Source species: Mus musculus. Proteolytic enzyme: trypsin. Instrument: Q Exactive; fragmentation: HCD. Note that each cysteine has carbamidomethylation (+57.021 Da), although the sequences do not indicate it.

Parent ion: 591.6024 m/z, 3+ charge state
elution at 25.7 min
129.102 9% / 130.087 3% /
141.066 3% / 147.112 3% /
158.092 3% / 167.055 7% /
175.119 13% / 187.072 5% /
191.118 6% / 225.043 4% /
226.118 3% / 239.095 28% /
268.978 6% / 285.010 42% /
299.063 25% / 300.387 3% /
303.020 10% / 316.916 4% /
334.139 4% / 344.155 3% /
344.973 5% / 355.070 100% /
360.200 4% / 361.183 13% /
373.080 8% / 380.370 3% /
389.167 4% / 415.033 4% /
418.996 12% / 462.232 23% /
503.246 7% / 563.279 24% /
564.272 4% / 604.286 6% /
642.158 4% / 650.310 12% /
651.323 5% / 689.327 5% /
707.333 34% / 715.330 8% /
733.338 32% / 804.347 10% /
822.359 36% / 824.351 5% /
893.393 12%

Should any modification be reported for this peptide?
No.

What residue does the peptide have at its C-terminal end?
Arginine, written R.

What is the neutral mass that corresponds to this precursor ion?
1771.785 Da [(m/z − 1.00728) × 3].

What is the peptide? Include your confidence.
KSTADTEFADGSTTGER
Estimated confidence: high, 99%

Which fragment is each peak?
m/z 158.09: y1-NH3
m/z 175.12: y1
m/z 187.07: int. AD
m/z 334.14: int. FAD
m/z 344.16: y3-NH3
m/z 361.18: y3
m/z 389.17: int. TADT
m/z 462.23: y4
m/z 503.25: b5
m/z 563.28: y5
m/z 650.31: y6
m/z 689.33: y7-H2O
m/z 707.33: y7
m/z 715.33: b7-H2O
m/z 733.34: b7
m/z 804.35: y8-H2O
m/z 822.36: y8
m/z 893.39: y9

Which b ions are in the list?
b5 and b7.

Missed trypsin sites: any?
1 missed: after K1.

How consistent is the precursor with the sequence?
The calculated m/z equals 591.6026; accordingly, the error equals -0.4 ppm.

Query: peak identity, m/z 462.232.
The signal at m/z 462.232 is annotated y4: the last 4 residues (TGER), charge 1+.